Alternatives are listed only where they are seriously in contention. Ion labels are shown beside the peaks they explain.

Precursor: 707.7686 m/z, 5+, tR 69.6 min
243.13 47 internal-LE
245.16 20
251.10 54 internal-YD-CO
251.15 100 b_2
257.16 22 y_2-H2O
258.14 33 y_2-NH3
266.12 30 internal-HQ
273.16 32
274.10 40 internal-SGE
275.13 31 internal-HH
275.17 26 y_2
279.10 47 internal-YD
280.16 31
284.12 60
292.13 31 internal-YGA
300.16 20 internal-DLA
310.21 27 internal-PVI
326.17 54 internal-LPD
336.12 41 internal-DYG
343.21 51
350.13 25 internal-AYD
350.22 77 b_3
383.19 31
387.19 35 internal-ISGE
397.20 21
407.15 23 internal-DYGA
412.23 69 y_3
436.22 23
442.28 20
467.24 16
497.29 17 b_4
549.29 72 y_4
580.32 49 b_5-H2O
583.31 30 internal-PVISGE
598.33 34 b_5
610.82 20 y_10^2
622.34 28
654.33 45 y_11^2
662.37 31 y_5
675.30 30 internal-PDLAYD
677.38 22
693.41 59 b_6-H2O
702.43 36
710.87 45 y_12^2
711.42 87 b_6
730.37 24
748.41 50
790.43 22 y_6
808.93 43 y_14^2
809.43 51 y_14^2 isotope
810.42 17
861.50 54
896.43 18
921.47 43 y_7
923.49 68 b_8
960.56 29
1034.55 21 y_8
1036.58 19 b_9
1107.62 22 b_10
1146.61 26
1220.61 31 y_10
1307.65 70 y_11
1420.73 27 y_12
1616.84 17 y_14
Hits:
  LHVFTLPDLAYDYGALEPVISGEIMQIHHQK (confidence 0.99)
Modified residues: none | Formula: C163H248N40O46S | Calculated mass: 3533.8017 Da | Cleavages seen: 19 of 30 | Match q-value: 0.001 | Observed mass: 3533.807 Da

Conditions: The protease used was trypsin. The technique used to fragment the peptides was HCD.